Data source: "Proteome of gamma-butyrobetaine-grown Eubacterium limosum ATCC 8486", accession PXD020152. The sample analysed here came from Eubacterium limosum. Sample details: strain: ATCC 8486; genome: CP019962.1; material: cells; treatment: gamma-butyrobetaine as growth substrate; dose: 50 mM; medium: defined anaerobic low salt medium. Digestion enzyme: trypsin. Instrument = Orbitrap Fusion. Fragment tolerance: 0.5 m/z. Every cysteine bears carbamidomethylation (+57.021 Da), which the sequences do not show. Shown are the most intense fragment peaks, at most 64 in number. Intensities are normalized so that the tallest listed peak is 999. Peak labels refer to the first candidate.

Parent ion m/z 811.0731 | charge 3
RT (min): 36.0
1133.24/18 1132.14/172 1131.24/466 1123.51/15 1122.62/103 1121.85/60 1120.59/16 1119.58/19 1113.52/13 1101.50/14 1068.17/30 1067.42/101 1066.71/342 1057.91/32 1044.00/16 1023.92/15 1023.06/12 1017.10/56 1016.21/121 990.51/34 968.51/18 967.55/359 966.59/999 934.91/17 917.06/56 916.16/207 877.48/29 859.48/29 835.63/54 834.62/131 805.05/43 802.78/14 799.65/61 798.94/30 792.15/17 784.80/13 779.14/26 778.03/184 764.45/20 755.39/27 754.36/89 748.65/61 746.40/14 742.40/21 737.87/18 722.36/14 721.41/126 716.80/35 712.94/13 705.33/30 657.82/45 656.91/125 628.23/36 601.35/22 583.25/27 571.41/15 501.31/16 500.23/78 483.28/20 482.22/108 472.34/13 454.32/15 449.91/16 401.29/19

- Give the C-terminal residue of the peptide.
  It is lysine (K).

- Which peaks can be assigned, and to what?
  628.23 is y11++ | 656.91 is y12++ +G | 721.41 is y13++ +E | 778.03 is y14++ +I | 834.62 is y15++ +L | 916.16 is y16++ +Y | 966.59 is y17++ +T | 1016.21 is y18++ +V | 1066.71 is y19++ +T | 1131.24 is y20++ +E | 754.36 is y20+++ | 601.35 is b6 | 764.45 is b7 +Y | 877.48 is b8 +L | 990.51 is b9 +I | 482.22 is b5-H2O | 583.25 is b6-H2O | 859.48 is b8-H2O | 483.28 is b5-H2O isotope

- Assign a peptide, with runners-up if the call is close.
  GIETVTYLIEGDIEHQDSLGNK
Match confidence: 0.99

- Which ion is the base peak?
  For m/z 966.59, the assignment is y17++: the last 17 residues (TYLIEGDIEHQDSLGNK), charge 2+.

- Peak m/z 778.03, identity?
  m/z 778.03: y14++, the last 14 residues (IEGDIEHQDSLGNK), charge 2+.

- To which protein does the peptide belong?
  Pirin family protein (PTZ04_07825, A0ABT5UMK0), residues 63 to 84; number of other genes with the same peptide: 2.